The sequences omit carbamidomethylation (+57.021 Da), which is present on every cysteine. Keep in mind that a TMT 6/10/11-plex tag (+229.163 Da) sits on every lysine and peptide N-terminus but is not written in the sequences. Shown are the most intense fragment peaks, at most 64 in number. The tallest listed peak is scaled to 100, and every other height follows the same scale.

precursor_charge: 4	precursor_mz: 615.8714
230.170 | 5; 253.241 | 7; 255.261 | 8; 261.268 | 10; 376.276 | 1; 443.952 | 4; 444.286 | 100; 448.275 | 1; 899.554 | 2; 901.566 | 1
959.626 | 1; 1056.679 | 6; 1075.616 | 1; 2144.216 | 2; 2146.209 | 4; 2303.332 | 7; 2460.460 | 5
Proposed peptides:
* AFVEENKQPPKEK	90%
PTMs: only the fixed ones; Monoisotopic mass: 2459.4559 Da; Precursor mass error: +0.2 ppm; Intensity explained: 12%; Backbone bonds with an ion: 4 of 12; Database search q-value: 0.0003; Protein: Dynein regulatry complex protein 1 (MGAL_10B004609, A0A8B6DGU4); Residues: 619-631; Measured neutral mass: 2459.456 Da; Residues the ladder does not order: A1-F2, V3-Q8, P10-E12
Fragment assignments:
  230.170 intact tag
  376.276 y1
  448.275 b2
  959.626 y4
  1056.679 y5
  2460.460 p

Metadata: The analysed material came from Mytilus galloprovincialis. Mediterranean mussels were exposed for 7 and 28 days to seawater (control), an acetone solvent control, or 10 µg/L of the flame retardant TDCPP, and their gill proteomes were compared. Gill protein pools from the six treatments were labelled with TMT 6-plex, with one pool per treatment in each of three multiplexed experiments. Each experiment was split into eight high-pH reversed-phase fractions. The sample: run type: fraction series; material: gills; mixed conditions: control, solvent control (acetone) and TDCPP 10 µg/L at 7 and 28 days; extract: high pH reversed-phase peptide fraction; fraction: fraction 5. The proteins had been digested by trypsin. The instrument in this experiment was LTQ Orbitrap Elite.